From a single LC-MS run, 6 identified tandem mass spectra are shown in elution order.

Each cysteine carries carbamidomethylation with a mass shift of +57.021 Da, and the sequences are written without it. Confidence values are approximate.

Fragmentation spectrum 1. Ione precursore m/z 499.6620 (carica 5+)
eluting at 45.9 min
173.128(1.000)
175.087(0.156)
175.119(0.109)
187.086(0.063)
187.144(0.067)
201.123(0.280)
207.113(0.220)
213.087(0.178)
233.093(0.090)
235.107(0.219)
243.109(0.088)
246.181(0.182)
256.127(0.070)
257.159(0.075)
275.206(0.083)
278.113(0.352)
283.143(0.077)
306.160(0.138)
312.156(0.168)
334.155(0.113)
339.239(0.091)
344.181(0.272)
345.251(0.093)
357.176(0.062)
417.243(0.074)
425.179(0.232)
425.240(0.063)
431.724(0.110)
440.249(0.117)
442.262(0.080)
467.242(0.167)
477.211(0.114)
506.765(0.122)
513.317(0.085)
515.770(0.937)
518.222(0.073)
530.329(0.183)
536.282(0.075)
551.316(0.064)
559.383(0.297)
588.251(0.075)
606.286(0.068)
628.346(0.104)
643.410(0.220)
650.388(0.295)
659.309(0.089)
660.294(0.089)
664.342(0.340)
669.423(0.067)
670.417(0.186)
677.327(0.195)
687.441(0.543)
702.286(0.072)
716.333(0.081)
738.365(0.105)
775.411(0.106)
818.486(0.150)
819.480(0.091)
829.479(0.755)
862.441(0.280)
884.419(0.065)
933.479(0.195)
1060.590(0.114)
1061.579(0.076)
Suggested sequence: YNFYNPLKPDVLPASFDTHKK - 99%
Mods: none | Calculated mass: 2493.2692 Da | Mass error: +1.8 ppm | Intensity explained: 38% | Bonds covered: 11 of 20 | Organism: Psylliodes chrysocephalus
Interpreted peaks:
173.128(1.000) "unassigned"
175.087(0.156) "unassigned"
175.119(0.109) "unassigned"
187.086(0.063) "unassigned"
187.144(0.067) "unassigned"
201.123(0.280) "unassigned"
207.113(0.220) "unassigned"
213.087(0.178) "unassigned"
233.093(0.090) "unassigned"
235.107(0.219) "unassigned"
243.109(0.088) "unassigned"
246.181(0.182) "unassigned"
256.127(0.070) "internal PAS"
257.159(0.075) "y4^2+"
275.206(0.083) "y2"
278.113(0.352) "b2"
283.143(0.077) "unassigned"
306.160(0.138) "y5-NH3^2+"
312.156(0.168) "internal PDV"
334.155(0.113) "unassigned"
339.239(0.091) "internal PLK"
344.181(0.272) "y9^3+"
345.251(0.093) "unassigned"
357.176(0.062) "unassigned"
417.243(0.074) "unassigned"
425.179(0.232) "b3"
425.240(0.063) "internal PDVL"
431.724(0.110) "y7^2+"
440.249(0.117) "internal KPDV"
442.262(0.080) "unassigned"
467.242(0.167) "y8^2+"
477.211(0.114) "unassigned"
506.765(0.122) "y9-H2O^2+"
513.317(0.085) "y4"
515.770(0.937) "y9^2+"
518.222(0.073) "internal PASFD"
530.329(0.183) "unassigned"
536.282(0.075) "unassigned"
551.316(0.064) "internal PLKPD"
559.383(0.297) "unassigned"
588.251(0.075) "b4"
606.286(0.068) "unassigned"
628.346(0.104) "y5"
643.410(0.220) "unassigned"
650.388(0.295) "internal PLKPDV"
659.309(0.089) "unassigned"
660.294(0.089) "unassigned"
664.342(0.340) "unassigned"
669.423(0.067) "unassigned"
670.417(0.186) "unassigned"
677.327(0.195) "unassigned"
687.441(0.543) "unassigned"
702.286(0.072) "b5"
716.333(0.081) "unassigned"
738.365(0.105) "unassigned"
775.411(0.106) "y6"
818.486(0.150) "unassigned"
819.480(0.091) "unassigned"
829.479(0.755) "unassigned"
862.441(0.280) "y7"
884.419(0.065) "unassigned"
933.479(0.195) "y8"
1060.590(0.114) "unassigned"
1061.579(0.076) "unassigned"

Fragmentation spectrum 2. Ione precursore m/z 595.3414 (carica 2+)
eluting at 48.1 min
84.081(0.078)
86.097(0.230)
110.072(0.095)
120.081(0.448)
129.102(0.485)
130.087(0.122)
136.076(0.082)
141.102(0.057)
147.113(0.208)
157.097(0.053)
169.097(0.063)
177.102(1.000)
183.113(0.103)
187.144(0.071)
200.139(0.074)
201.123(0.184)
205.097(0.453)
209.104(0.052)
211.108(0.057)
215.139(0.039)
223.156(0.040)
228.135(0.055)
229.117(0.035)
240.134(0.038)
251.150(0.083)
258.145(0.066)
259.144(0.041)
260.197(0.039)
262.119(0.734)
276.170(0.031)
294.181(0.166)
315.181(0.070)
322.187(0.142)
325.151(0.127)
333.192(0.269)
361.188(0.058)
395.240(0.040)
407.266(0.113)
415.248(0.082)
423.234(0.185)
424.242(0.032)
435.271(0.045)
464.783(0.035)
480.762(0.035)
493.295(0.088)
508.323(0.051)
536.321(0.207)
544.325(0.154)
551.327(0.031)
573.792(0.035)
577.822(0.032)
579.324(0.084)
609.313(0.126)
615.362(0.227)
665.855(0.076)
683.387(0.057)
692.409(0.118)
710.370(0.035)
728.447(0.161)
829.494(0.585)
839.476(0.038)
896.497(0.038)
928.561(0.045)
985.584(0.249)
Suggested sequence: GFGVTLAHIFK - 99%
Mods: none | Calculated mass: 1188.6655 Da | Mass error: +2.3 ppm | Intensity explained: 81% | Bonds covered: 9 of 10 | Organism: Psylliodes chrysocephalus
Interpreted peaks:
84.081(0.078) "immonium K-NH3"
86.097(0.230) "immonium L/I"
110.072(0.095) "immonium H"
120.081(0.448) "immonium F"
129.102(0.485) "y1-H2O"
130.087(0.122) "y1-NH3"
136.076(0.082) "unassigned"
141.102(0.057) "unassigned"
147.113(0.208) "y1"
157.097(0.053) "internal GV"
169.097(0.063) "unassigned"
177.102(1.000) "a2"
183.113(0.103) "internal VT-H2O"
187.144(0.071) "internal TL-CO"
200.139(0.074) "unassigned"
201.123(0.184) "internal VT"
205.097(0.453) "b2"
209.104(0.052) "internal AH"
211.108(0.057) "unassigned"
215.139(0.039) "internal TL"
223.156(0.040) "internal HI-CO"
228.135(0.055) "unassigned"
229.117(0.035) "unassigned"
240.134(0.038) "internal GVT-H2O"
251.150(0.083) "internal HI"
258.145(0.066) "internal GVT"
259.144(0.041) "unassigned"
260.197(0.039) "unassigned"
262.119(0.734) "b3"
276.170(0.031) "y2-H2O"
294.181(0.166) "y2"
315.181(0.070) "unassigned"
322.187(0.142) "internal LAH"
325.151(0.127) "unassigned"
333.192(0.269) "a4"
361.188(0.058) "b4"
395.240(0.040) "unassigned"
407.266(0.113) "y3"
415.248(0.082) "y7^2+"
423.234(0.185) "internal TLAH"
424.242(0.032) "unassigned"
435.271(0.045) "internal LAHI"
464.783(0.035) "y8^2+"
480.762(0.035) "unassigned"
493.295(0.088) "y9^2+"
508.323(0.051) "unassigned"
536.321(0.207) "unassigned"
544.325(0.154) "y4"
551.327(0.031) "unassigned"
573.792(0.035) "unassigned"
577.822(0.032) "unassigned"
579.324(0.084) "unassigned"
609.313(0.126) "unassigned"
615.362(0.227) "y5"
665.855(0.076) "unassigned"
683.387(0.057) "unassigned"
692.409(0.118) "unassigned"
710.370(0.035) "unassigned"
728.447(0.161) "y6"
829.494(0.585) "y7"
839.476(0.038) "unassigned"
896.497(0.038) "b9"
928.561(0.045) "y8"
985.584(0.249) "y9"

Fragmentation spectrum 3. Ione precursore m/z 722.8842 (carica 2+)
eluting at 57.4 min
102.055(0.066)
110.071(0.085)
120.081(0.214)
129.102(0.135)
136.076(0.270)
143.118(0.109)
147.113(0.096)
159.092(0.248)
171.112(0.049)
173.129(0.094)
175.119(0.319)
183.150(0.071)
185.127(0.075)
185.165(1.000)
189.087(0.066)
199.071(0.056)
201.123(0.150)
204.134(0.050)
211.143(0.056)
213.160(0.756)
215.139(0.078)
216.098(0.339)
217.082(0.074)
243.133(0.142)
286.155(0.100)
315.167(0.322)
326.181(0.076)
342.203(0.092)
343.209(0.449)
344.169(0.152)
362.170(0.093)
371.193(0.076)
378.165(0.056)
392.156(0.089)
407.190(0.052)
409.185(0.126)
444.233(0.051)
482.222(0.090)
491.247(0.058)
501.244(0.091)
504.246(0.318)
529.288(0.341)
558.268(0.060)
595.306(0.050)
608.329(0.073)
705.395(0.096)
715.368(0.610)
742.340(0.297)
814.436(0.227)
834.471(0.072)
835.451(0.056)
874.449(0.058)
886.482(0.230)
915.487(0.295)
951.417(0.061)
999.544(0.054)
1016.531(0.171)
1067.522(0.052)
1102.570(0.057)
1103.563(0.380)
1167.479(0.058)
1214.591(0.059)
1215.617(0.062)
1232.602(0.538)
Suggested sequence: VLESTTVWWPAR - 99%
Mods: none | Calculated mass: 1443.7510 Da | Mass error: +1.9 ppm | Intensity explained: 59% | Bonds covered: 9 of 11 | Organism: Psylliodes chrysocephalus
Interpreted peaks:
102.055(0.066) "immonium E"
110.071(0.085) "unassigned"
120.081(0.214) "unassigned"
129.102(0.135) "unassigned"
136.076(0.270) "unassigned"
143.118(0.109) "unassigned"
147.113(0.096) "unassigned"
159.092(0.248) "immonium W"
171.112(0.049) "unassigned"
173.129(0.094) "internal TV-CO"
175.119(0.319) "y1"
183.150(0.071) "unassigned"
185.127(0.075) "unassigned"
185.165(1.000) "a2"
189.087(0.066) "internal ST"
199.071(0.056) "internal ES-H2O"
201.123(0.150) "internal TV"
204.134(0.050) "unassigned"
211.143(0.056) "unassigned"
213.160(0.756) "b2"
215.139(0.078) "internal LE-CO"
216.098(0.339) "unassigned"
217.082(0.074) "internal ES"
243.133(0.142) "internal LE"
286.155(0.100) "internal VW"
315.167(0.322) "unassigned"
326.181(0.076) "y3-NH3"
342.203(0.092) "b3"
343.209(0.449) "y3"
344.169(0.152) "unassigned"
362.170(0.093) "unassigned"
371.193(0.076) "unassigned"
378.165(0.056) "unassigned"
392.156(0.089) "unassigned"
407.190(0.052) "unassigned"
409.185(0.126) "unassigned"
444.233(0.051) "unassigned"
482.222(0.090) "unassigned"
491.247(0.058) "unassigned"
501.244(0.091) "unassigned"
504.246(0.318) "unassigned"
529.288(0.341) "y4"
558.268(0.060) "unassigned"
595.306(0.050) "unassigned"
608.329(0.073) "unassigned"
705.395(0.096) "unassigned"
715.368(0.610) "y5"
742.340(0.297) "unassigned"
814.436(0.227) "y6"
834.471(0.072) "unassigned"
835.451(0.056) "unassigned"
874.449(0.058) "unassigned"
886.482(0.230) "unassigned"
915.487(0.295) "y7"
951.417(0.061) "unassigned"
999.544(0.054) "unassigned"
1016.531(0.171) "y8"
1067.522(0.052) "unassigned"
1102.570(0.057) "unassigned"
1103.563(0.380) "y9"
1167.479(0.058) "unassigned"
1214.591(0.059) "y10-H2O"
1215.617(0.062) "unassigned"
1232.602(0.538) "y10"

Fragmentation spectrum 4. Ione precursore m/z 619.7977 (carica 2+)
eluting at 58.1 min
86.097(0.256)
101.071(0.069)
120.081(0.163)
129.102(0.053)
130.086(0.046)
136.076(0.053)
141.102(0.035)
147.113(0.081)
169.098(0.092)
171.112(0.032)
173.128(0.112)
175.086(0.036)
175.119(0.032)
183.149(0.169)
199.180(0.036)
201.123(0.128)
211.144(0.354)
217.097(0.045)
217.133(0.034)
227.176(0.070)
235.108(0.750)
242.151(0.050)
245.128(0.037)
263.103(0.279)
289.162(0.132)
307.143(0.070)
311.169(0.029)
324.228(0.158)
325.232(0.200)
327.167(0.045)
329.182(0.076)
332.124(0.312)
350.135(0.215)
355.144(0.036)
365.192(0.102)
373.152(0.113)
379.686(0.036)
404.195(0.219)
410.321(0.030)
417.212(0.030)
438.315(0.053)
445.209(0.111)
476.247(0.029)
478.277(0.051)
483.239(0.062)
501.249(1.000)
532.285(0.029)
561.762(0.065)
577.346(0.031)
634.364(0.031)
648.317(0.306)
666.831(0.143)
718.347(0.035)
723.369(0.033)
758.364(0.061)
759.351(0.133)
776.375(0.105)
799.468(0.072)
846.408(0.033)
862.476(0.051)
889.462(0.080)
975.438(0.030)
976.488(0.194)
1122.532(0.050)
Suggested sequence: DFSLQFPPCK - 99%
Mods: only the fixed ones | Calculated mass: 1237.5801 Da | Mass error: +0.6 ppm | Intensity explained: 66% | Bonds covered: 8 of 9 | Organism: Psylliodes chrysocephalus
Interpreted peaks:
86.097(0.256) "immonium L/I"
101.071(0.069) "immonium Q"
120.081(0.163) "immonium F"
129.102(0.053) "y1-H2O"
130.086(0.046) "y1-NH3"
136.076(0.053) "unassigned"
141.102(0.035) "unassigned"
147.113(0.081) "y1"
169.098(0.092) "unassigned"
171.112(0.032) "unassigned"
173.128(0.112) "internal SL-CO"
175.086(0.036) "unassigned"
175.119(0.032) "unassigned"
183.149(0.169) "unassigned"
199.180(0.036) "unassigned"
201.123(0.128) "internal SL"
211.144(0.354) "unassigned"
217.097(0.045) "unassigned"
217.133(0.034) "internal FP-CO"
227.176(0.070) "unassigned"
235.108(0.750) "a2"
242.151(0.050) "internal LQ"
245.128(0.037) "internal FP"
263.103(0.279) "b2"
289.162(0.132) "unassigned"
307.143(0.070) "y2"
311.169(0.029) "internal SLQ-H2O"
324.228(0.158) "unassigned"
325.232(0.200) "unassigned"
327.167(0.045) "unassigned"
329.182(0.076) "internal SLQ"
332.124(0.312) "b3-H2O"
350.135(0.215) "b3"
355.144(0.036) "internal PPC"
365.192(0.102) "unassigned"
373.152(0.113) "unassigned"
379.686(0.036) "unassigned"
404.195(0.219) "y3"
410.321(0.030) "unassigned"
417.212(0.030) "unassigned"
438.315(0.053) "unassigned"
445.209(0.111) "b4-H2O"
476.247(0.029) "internal FSLQ"
478.277(0.051) "unassigned"
483.239(0.062) "y4-H2O"
501.249(1.000) "y4"
532.285(0.029) "unassigned"
561.762(0.065) "unassigned"
577.346(0.031) "unassigned"
634.364(0.031) "unassigned"
648.317(0.306) "y5"
666.831(0.143) "unassigned"
718.347(0.035) "unassigned"
723.369(0.033) "unassigned"
758.364(0.061) "unassigned"
759.351(0.133) "y6-NH3"
776.375(0.105) "y6"
799.468(0.072) "unassigned"
846.408(0.033) "unassigned"
862.476(0.051) "unassigned"
889.462(0.080) "y7"
975.438(0.030) "unassigned"
976.488(0.194) "y8"
1122.532(0.050) "unassigned"

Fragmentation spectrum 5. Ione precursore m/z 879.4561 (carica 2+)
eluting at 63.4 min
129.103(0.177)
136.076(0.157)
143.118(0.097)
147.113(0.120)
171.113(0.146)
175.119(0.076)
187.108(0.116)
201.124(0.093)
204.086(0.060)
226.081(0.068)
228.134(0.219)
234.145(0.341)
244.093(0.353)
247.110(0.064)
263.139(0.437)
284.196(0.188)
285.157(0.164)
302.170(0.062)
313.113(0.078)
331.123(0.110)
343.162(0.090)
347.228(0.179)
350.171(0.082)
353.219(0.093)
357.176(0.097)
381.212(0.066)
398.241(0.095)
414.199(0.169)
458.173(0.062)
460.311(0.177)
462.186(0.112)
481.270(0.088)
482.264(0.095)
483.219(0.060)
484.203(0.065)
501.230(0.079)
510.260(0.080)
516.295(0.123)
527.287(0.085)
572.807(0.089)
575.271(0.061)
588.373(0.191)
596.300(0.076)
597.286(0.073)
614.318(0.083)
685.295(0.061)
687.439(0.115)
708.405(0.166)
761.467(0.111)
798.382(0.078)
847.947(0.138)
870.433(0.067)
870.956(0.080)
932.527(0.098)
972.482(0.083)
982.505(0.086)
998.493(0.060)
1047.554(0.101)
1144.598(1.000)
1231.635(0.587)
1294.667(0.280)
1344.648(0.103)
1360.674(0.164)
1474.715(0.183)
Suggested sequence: IGINESPDNMVQLLSK - 99%
Mods: none | Calculated mass: 1756.9029 Da | Mass error: -3.0 ppm | Intensity explained: 66% | Bonds covered: 13 of 15 | Organism: Psylliodes chrysocephalus
Interpreted peaks:
129.103(0.177) "y1-H2O"
136.076(0.157) "unassigned"
143.118(0.097) "a2"
147.113(0.120) "y1"
171.113(0.146) "b2"
175.119(0.076) "unassigned"
187.108(0.116) "unassigned"
201.124(0.093) "internal LS"
204.086(0.060) "unassigned"
226.081(0.068) "internal NE-H2O"
228.134(0.219) "internal IN"
234.145(0.341) "y2"
244.093(0.353) "internal NE"
247.110(0.064) "unassigned"
263.139(0.437) "unassigned"
284.196(0.188) "b3"
285.157(0.164) "internal GIN"
302.170(0.062) "unassigned"
313.113(0.078) "internal NES-H2O"
331.123(0.110) "internal NES"
343.162(0.090) "unassigned"
347.228(0.179) "y3"
350.171(0.082) "unassigned"
353.219(0.093) "unassigned"
357.176(0.097) "internal INE"
381.212(0.066) "b4-NH3"
398.241(0.095) "b4"
414.199(0.169) "internal GINE"
458.173(0.062) "internal PDNM"
460.311(0.177) "y4"
462.186(0.112) "unassigned"
481.270(0.088) "unassigned"
482.264(0.095) "unassigned"
483.219(0.060) "unassigned"
484.203(0.065) "unassigned"
501.230(0.079) "unassigned"
510.260(0.080) "b5-NH3"
516.295(0.123) "unassigned"
527.287(0.085) "b5"
572.807(0.089) "y10^2+"
575.271(0.061) "unassigned"
588.373(0.191) "y5"
596.300(0.076) "b6-H2O"
597.286(0.073) "b6-NH3"
614.318(0.083) "b6"
685.295(0.061) "internal PDNMVQ"
687.439(0.115) "y6"
708.405(0.166) "unassigned"
761.467(0.111) "unassigned"
798.382(0.078) "unassigned"
847.947(0.138) "unassigned"
870.433(0.067) "unassigned"
870.956(0.080) "prec-NH3^2+"
932.527(0.098) "y8"
972.482(0.083) "unassigned"
982.505(0.086) "unassigned"
998.493(0.060) "unassigned"
1047.554(0.101) "y9"
1144.598(1.000) "y10"
1231.635(0.587) "y11"
1294.667(0.280) "unassigned"
1344.648(0.103) "unassigned"
1360.674(0.164) "y12"
1474.715(0.183) "y13"

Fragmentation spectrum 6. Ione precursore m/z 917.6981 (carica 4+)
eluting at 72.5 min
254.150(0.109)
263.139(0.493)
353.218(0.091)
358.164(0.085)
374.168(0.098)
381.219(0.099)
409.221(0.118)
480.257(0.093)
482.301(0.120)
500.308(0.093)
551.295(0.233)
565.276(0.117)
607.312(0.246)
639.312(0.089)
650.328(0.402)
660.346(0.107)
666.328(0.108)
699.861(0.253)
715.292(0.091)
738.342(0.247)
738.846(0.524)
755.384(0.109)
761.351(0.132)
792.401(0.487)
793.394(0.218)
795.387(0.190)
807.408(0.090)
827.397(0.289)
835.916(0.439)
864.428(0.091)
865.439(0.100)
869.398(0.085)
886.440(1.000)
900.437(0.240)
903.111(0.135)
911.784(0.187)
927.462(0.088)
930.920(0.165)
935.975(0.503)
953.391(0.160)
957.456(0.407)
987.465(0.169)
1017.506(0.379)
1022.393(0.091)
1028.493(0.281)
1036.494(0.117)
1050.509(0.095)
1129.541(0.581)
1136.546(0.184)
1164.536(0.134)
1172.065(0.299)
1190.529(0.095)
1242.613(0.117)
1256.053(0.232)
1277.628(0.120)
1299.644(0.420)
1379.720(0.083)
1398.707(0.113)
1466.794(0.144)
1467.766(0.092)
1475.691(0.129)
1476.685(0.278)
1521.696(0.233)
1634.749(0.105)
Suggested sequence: IISSVCFGGENLDELYVTSGQVGITAGPHDGATFR - 99%
Mods: only the fixed ones | Calculated mass: 3666.7624 Da | Mass error: +0.2 ppm | Intensity explained: 63% | Bonds covered: 21 of 34 | Organism: Psylliodes chrysocephalus
Interpreted peaks:
254.150(0.109) "unassigned"
263.139(0.493) "internal YV"
353.218(0.091) "unassigned"
358.164(0.085) "internal LDE"
374.168(0.098) "internal TSGQ"
381.219(0.099) "unassigned"
409.221(0.118) "unassigned"
480.257(0.093) "unassigned"
482.301(0.120) "b5-H2O"
500.308(0.093) "b5"
551.295(0.233) "y5"
565.276(0.117) "y11^2+"
607.312(0.246) "unassigned"
639.312(0.089) "unassigned"
650.328(0.402) "y13^2+"
660.346(0.107) "b6"
666.328(0.108) "y6"
699.861(0.253) "y14^2+"
715.292(0.091) "unassigned"
738.342(0.247) "unassigned"
738.846(0.524) "unassigned"
755.384(0.109) "y15-NH3^2+"
761.351(0.132) "unassigned"
792.401(0.487) "y16^2+"
793.394(0.218) "unassigned"
795.387(0.190) "unassigned"
807.408(0.090) "b7"
827.397(0.289) "y17-NH3^2+"
835.916(0.439) "y17^2+"
864.428(0.091) "b8"
865.439(0.100) "b8 isotope"
869.398(0.085) "unassigned"
886.440(1.000) "y18^2+"
900.437(0.240) "y8"
903.111(0.135) "unassigned"
911.784(0.187) "unassigned"
927.462(0.088) "y19-NH3^2+"
930.920(0.165) "unassigned"
935.975(0.503) "y19^2+"
953.391(0.160) "unassigned"
957.456(0.407) "y9"
987.465(0.169) "unassigned"
1017.506(0.379) "y20^2+"
1022.393(0.091) "unassigned"
1028.493(0.281) "y10"
1036.494(0.117) "unassigned"
1050.509(0.095) "unassigned"
1129.541(0.581) "y11"
1136.546(0.184) "a11"
1164.536(0.134) "b11"
1172.065(0.299) "unassigned"
1190.529(0.095) "unassigned"
1242.613(0.117) "y12"
1256.053(0.232) "unassigned"
1277.628(0.120) "b12"
1299.644(0.420) "y13"
1379.720(0.083) "unassigned"
1398.707(0.113) "y14"
1466.794(0.144) "unassigned"
1467.766(0.092) "unassigned"
1475.691(0.129) "unassigned"
1476.685(0.278) "unassigned"
1521.696(0.233) "b14"
1634.749(0.105) "unassigned"

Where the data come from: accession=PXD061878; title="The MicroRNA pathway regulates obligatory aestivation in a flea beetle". Taxon: Psylliodes chrysocephalus. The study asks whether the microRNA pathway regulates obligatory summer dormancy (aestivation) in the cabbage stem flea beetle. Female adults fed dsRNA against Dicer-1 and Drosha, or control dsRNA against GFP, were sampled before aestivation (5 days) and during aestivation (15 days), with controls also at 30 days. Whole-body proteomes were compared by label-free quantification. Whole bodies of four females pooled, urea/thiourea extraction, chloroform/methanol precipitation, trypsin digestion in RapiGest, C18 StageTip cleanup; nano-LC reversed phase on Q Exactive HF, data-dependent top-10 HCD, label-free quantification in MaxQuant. Conditions of this sample: material: whole body, adult females (pool of 4). enzyme=trypsin. The experiment used HCD for fragmentation.